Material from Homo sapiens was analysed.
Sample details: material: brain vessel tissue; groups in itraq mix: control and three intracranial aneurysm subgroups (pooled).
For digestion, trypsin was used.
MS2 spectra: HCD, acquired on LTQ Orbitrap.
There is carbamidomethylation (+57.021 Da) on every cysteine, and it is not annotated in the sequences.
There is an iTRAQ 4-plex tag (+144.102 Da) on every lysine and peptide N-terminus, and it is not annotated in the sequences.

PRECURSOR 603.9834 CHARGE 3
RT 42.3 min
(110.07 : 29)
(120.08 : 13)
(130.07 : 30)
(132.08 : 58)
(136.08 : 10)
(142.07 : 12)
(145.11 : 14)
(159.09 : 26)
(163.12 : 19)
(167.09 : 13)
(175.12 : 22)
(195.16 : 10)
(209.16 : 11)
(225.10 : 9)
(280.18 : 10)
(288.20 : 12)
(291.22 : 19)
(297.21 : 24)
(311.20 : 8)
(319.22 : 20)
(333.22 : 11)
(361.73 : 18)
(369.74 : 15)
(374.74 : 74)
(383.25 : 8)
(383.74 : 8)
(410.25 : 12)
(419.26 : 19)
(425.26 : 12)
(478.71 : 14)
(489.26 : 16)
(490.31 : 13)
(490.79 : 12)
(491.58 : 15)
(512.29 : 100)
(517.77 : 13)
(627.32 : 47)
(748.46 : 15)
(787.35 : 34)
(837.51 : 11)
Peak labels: y1 at 175.12; y2 at 288.20; y3 at 425.26; y4 at 512.29; y5 at 627.32; y6 at 787.35; b1++ at 209.16; b3++ at 333.22; b4++ at 383.74; b5 at 837.51; b5++ at 419.26; y7-NH3++ at 478.71; b4-H2O at 748.46; b4-H2O++ at 374.74; b5-H2O++ at 410.25; internal-SH at 225.10; Imm-H at 110.07; Imm-F at 120.08; Imm-W at 159.09; whole tag at 145.11
First choice: KTFTAWCN(+0.98)SHLR (prob. 98%)
PTMs: deamidation on N8; Monoisotopic mass: 1808.9236 Da; Precursor error: +2.7 ppm; Explained intensity: 59%; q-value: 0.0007; Measured neutral mass: 1808.928 Da; Residues whose order the peaks leave open: T2-F3